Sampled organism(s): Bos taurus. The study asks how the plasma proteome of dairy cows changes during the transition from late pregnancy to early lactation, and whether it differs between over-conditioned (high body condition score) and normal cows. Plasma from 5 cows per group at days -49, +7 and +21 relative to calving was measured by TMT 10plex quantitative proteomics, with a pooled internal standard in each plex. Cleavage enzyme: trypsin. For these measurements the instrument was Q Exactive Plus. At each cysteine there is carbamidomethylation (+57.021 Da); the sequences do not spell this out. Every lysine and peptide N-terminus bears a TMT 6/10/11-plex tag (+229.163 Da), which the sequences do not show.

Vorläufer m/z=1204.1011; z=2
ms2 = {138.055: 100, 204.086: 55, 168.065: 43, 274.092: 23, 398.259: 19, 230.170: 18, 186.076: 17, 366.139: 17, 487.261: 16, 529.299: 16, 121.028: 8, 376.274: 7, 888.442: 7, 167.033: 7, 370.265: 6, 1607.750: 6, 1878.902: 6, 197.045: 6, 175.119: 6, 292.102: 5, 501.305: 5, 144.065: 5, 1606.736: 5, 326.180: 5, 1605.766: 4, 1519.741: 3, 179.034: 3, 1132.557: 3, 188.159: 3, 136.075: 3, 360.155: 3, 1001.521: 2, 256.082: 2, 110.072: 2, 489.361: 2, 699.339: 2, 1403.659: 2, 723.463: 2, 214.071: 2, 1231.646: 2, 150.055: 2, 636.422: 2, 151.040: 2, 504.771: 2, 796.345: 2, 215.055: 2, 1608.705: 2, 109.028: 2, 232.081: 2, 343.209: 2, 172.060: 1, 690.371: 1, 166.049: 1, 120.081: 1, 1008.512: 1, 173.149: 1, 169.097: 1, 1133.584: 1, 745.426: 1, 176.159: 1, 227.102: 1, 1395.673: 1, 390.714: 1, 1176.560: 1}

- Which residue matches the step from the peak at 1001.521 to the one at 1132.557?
  Taking the difference yields 131.036, in agreement with methionine (M), residue mass 131.040.

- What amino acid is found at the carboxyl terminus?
  The residue is arginine (R).

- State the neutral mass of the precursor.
  By the relation M = (m/z − 1.00728) × 2, M is 2406.188 Da.

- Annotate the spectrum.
  120.08 is Imm-F, 136.08 is Imm-Y, 175.12 is y1, 230.17 is tag ion, 326.18 is y3-NH3, 343.21 is y3, 360.16 is internal PFD, 370.27 is a2, 398.26 is b2, 487.26 is y5, 501.31 is a3, 529.30 is b3, 699.34 is y7, 796.35 is y8-NH3, 888.44 is b6, 1001.52 is b7, 1132.56 is b8, 1176.56 is y11, 1231.65 is b9, 1519.74 is y14, 1878.90 is y17

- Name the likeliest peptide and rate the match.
  PAMPFDLMVYVTNPDGSPAR - 99%